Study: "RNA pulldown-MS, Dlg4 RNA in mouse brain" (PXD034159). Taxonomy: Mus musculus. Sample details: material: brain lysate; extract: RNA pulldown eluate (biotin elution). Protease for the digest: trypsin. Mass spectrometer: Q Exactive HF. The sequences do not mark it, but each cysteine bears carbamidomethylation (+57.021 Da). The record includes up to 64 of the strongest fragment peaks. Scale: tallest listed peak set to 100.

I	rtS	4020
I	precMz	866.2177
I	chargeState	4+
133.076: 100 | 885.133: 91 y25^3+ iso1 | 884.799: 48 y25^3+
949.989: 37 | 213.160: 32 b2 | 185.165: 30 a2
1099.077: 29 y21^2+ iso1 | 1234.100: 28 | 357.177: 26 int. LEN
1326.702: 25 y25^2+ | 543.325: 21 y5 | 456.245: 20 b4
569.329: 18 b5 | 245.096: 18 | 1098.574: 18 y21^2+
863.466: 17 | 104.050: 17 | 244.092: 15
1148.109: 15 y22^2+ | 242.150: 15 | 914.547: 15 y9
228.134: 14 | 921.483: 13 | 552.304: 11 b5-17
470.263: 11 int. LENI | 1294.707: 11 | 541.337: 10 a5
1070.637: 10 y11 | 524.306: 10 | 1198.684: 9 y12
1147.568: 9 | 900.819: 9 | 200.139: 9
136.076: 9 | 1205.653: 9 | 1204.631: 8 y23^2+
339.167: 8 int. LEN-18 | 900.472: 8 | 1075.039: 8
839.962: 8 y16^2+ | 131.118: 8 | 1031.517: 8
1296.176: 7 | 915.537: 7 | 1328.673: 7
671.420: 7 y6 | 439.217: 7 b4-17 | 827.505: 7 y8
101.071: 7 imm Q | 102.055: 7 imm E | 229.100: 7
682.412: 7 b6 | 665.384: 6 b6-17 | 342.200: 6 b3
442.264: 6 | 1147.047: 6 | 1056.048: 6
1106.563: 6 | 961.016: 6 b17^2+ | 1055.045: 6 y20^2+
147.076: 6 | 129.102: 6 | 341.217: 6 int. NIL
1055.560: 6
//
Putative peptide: VLENILQPM(+15.99)IVSGMLEHETIQGVSGVKPTGLR - 99%
Modified residues: oxidation on M9
Intensity explained: 55%
Cleavages seen: 18 of 31
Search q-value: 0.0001
Protein: Unconventional myosin-Va (Myo5a, Q99104)
Protein positions: 1614-1645
Organism: Mus musculus
Order not fixed by the main ion series: V1-L2, P8-M9, G13-E16, E18-I20, G22-V23, G25-V26, P28-R32